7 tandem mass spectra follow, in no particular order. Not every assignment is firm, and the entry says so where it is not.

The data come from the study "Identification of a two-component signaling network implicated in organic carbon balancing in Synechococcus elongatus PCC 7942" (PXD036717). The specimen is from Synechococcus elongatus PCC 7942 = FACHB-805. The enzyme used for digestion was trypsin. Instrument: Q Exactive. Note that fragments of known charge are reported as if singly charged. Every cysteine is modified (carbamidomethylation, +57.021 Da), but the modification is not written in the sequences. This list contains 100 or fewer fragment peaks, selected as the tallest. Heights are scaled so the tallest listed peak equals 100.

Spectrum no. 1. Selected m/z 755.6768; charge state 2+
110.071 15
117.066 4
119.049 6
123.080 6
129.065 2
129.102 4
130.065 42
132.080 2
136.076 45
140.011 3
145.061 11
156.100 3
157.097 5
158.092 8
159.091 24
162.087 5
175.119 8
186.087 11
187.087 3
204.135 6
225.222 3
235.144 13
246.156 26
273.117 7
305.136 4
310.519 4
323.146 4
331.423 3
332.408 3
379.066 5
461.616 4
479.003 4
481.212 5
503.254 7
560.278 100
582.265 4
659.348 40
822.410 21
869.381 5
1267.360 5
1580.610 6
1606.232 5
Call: unassigned

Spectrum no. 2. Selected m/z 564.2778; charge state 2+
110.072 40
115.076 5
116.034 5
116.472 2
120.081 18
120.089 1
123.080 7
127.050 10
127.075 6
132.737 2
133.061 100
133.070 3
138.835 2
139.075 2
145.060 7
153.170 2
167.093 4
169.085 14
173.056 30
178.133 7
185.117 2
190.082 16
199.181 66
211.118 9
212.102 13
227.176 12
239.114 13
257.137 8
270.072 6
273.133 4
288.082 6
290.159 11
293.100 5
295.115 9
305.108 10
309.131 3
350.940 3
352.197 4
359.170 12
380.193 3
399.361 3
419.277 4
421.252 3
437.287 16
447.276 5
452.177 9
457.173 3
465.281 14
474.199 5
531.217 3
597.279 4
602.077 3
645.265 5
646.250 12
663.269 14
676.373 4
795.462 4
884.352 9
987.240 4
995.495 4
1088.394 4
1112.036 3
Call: unidentified

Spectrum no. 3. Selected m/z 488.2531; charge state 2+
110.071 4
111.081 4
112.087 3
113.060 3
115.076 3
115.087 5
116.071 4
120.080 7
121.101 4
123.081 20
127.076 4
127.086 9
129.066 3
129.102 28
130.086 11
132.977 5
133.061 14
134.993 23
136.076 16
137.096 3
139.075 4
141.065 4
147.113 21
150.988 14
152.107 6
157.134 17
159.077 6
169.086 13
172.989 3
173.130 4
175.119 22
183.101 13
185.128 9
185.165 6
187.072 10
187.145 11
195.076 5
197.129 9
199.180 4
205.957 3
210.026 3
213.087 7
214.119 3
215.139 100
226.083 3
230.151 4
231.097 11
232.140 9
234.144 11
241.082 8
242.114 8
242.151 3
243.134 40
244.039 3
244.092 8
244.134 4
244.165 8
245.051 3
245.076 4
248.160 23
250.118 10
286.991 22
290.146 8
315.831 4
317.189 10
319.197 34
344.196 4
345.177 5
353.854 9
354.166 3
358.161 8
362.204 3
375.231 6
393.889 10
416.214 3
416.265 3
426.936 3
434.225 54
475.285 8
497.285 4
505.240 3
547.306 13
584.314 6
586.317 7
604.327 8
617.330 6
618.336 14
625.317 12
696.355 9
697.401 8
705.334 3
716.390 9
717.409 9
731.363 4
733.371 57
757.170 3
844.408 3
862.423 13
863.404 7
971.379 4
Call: EELELQSK 0.90
Calculated mass: 974.4920 Da
Intensity explained: 13%
Annotation: 147.11 [y(1)]; 234.14 [y(2)]; 362.20 [y(3)]; 475.29 [y(4)]; 604.33 [y(5)]; 717.41 [y(6)]; 129.10 [y(1)-H2O]; 130.09 [y(1)-NH3]; 344.20 [y(3)-H2O]; 345.18 [y(3)-NH3]; 586.32 [y(5)-H2O]; 241.08 [b(2)-H2O]; 354.17 [b(3)-H2O]; 231.10 [a(2)]

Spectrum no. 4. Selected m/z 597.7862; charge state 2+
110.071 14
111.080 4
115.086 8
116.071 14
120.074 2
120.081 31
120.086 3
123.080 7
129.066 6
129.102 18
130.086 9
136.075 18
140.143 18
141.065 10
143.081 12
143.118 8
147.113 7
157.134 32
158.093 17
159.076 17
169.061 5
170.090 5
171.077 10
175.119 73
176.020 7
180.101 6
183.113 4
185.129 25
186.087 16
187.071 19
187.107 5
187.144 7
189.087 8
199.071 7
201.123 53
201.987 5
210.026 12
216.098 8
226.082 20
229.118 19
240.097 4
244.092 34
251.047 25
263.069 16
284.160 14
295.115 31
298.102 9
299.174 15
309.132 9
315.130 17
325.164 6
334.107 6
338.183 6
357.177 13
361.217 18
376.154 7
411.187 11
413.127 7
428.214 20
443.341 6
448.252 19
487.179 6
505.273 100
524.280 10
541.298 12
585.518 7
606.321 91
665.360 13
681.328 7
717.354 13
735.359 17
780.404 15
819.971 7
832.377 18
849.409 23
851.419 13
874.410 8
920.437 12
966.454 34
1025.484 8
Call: VEDADLDVYR 0.70
Annotation: 175.12 [y(1)]; 338.18 [y(2)]; 665.36 [y(5)]; 851.42 [y(7)]; 966.45 [y(8)]; 229.12 [b(2)]; 158.09 [y(1)-NH3]; 201.12 [a(2)]; 136.08 [immonium Y]

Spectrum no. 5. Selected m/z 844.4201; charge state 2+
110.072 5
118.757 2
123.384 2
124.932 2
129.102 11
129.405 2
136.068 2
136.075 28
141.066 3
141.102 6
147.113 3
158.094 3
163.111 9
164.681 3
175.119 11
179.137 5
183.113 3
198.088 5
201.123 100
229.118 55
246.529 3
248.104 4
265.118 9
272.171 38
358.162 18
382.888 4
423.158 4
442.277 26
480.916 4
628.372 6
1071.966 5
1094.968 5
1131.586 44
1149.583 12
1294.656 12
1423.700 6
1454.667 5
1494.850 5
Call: unidentified

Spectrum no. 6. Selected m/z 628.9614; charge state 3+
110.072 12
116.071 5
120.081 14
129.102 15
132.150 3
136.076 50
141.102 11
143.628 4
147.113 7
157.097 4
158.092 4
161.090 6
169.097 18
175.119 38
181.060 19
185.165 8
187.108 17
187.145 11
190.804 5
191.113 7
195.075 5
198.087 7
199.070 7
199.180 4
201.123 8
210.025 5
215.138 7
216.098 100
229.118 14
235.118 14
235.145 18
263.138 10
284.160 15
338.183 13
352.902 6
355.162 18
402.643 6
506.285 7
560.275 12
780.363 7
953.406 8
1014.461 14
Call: SQITPAADSPHSPEEYR 0.90
Calculated mass: 1883.8650 Da
Intensity explained: 57%
Annotation: 175.12 [y(1)]; 338.18 [y(2)]; 1014.46 [y(8)]; 216.10 [b(2)]; 158.09 [y(1)-NH3]; 198.09 [b(2)-H2O]; 199.07 [b(2)-NH3]; 141.10 [int. PA-CO]; 169.10 [int. PA]; 187.15 [int. IT-CO]; 215.14 [int. IT]; 235.12 [int. PH]; 355.16 [int. PAAD]; 110.07 [immonium H]; 136.08 [immonium Y]

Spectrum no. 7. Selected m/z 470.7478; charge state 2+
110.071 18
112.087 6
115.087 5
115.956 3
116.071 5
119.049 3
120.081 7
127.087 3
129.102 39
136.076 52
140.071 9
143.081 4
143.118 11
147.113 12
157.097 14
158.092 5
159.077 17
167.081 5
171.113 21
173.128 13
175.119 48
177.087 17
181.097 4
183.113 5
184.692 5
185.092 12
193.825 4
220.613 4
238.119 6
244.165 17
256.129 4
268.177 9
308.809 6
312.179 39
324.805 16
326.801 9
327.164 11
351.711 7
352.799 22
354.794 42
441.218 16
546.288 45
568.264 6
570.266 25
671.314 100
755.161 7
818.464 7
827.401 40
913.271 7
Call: ASEVLEHR 0.30
Annotation: 175.12 [y(1)]; 312.18 [y(2)]; 441.22 [y(3)]; 159.08 [b(2)]; 158.09 [y(1)-NH3]; 110.07 [immonium H]; 112.09 [immonium R-NH3]